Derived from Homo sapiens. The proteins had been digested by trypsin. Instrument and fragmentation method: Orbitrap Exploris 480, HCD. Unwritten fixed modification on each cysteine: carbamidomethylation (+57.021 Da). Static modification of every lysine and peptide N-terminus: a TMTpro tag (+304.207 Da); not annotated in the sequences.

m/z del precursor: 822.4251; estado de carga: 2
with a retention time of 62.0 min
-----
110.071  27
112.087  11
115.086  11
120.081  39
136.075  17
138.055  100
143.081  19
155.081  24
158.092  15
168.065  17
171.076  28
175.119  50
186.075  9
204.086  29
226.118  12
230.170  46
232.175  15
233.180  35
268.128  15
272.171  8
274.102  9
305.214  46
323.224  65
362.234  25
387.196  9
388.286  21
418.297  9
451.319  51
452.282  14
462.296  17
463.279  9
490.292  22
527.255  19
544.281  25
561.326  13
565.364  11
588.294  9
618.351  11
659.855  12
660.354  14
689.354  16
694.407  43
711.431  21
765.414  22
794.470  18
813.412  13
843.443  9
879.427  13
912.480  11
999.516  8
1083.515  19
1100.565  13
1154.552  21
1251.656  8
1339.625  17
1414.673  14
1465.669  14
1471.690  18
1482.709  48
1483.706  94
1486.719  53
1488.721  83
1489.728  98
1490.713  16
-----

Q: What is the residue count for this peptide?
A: It contains 14 residues.

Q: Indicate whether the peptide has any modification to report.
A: None.

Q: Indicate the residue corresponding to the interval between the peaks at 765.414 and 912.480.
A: Gap of 147.066 observed, consistent with residue mass 147.068 for phenylalanine (F).

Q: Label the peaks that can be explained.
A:
112.087 → Imm-R-NH3
120.081 → Imm-F
158.092 → y1-NH3+
175.119 → y1+
305.214 → whole tag
362.234 → b1+
462.296 → a2+
490.292 → b2+
527.255 → y6-NH3+
544.281 → y6+
561.326 → b3+
618.351 → b4+
765.414 → b5+
813.412 → p-H2O++
879.427 → y9+
912.480 → b6+
999.516 → b7+
1083.515 → y11+
1100.565 → b8+
1154.552 → y12+

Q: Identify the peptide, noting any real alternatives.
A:
1) GQAGFFSTPGGASR	firm, 99%

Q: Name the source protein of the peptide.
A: Exocyst complex component 8 (EXOC8, Q8IYI6), residues 135 to 148.

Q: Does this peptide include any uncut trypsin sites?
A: None.

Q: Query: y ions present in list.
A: y1, y6, y9, y11 and y12.

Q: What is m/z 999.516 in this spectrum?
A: m/z 999.516 represents b7+, namely the first 7 residues (GQAGFFS), charge 1+.